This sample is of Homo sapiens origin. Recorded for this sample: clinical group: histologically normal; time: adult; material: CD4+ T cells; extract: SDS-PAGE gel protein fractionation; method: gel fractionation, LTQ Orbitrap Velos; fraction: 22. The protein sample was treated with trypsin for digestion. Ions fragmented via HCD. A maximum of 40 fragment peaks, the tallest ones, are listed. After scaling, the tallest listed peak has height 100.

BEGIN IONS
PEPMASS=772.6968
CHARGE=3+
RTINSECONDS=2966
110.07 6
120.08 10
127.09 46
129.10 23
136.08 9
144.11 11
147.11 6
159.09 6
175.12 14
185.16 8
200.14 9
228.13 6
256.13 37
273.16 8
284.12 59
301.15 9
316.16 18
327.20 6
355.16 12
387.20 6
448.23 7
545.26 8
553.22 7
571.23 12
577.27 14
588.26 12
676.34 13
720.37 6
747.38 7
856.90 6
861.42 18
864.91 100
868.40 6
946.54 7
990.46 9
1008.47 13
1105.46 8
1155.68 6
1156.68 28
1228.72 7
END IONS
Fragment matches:
175.12 → y1
448.23 → y3
577.27 → y4
676.34 → y5
747.38 → y6
861.42 → y7
990.46 → y8
864.91 → y14²⁺
1008.47 → y17²⁺
301.15 → b2
588.26 → b5
284.12 → b2-NH3
355.16 → b3-NH3
571.23 → b5-NH3
144.11 → a1
273.16 → a2
159.09 → Imm-W
Candidate: (+43.01)-KEATDPRPC(+57.02)EVENAVESWR
How sure: 0.99
Runners-up: none
Modified residues: carbamylation on the N-terminus and carbamidomethylation on C9; Theoretical neutral mass: 2315.0601 Da; Mass error: +3.7 ppm; Intensity explained: 54%; Cleavages seen: 9 of 18; From protein: F-actin-capping protein subunit alpha-2 (CAPZA2, P47755); Residues the ladder does not order: K1-E2, A3-D5, P6-V11, S17-W18